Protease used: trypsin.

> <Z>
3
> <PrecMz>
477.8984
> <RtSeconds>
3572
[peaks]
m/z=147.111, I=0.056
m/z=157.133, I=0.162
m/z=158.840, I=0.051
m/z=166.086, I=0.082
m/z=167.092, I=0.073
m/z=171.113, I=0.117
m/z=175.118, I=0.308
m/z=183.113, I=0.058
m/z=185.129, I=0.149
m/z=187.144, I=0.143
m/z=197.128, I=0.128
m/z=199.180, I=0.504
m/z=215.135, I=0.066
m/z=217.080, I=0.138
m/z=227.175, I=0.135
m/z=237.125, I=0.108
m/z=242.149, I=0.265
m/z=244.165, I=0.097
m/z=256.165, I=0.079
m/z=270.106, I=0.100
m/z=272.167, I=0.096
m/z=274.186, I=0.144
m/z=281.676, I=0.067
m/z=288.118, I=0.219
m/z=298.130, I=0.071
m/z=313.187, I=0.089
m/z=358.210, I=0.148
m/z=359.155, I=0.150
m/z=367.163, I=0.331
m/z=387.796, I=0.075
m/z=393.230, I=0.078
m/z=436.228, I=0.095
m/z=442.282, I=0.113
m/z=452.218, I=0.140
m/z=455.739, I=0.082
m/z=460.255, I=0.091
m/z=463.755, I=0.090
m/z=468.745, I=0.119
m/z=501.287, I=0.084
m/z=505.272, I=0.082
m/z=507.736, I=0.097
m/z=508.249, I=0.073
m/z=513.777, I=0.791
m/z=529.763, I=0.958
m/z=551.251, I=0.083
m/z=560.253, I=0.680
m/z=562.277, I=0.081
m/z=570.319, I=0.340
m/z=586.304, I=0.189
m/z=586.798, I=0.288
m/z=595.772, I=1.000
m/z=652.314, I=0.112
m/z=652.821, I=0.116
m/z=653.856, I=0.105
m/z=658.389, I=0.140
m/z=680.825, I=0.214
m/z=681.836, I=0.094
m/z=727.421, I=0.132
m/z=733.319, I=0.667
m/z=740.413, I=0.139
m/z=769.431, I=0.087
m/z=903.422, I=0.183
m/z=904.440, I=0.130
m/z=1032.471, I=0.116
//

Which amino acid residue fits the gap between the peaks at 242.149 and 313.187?
The step is 71.038; alanine (A) has residue mass 71.037 and matches it.

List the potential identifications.
AGLASEAVHC(cam)FNR
ID confidence: confident, 99%
Other possibilities: none in contention

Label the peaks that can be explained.
175.118 y1, 242.149 b3, 270.106 ASE-H2O internal, 288.118 ASE internal, 313.187 b4, 359.155 ASEA internal, 367.163 y5++, 436.228 y3, 452.218 y7++, 507.736 y8-H2O++, 551.251 y9-H2O++, 560.253 y9++, 595.772 y10++, 652.314 y11++, 652.821 y11++ iso1, 680.825 y12++, 733.319 y5, 903.422 y7, 1032.471 y8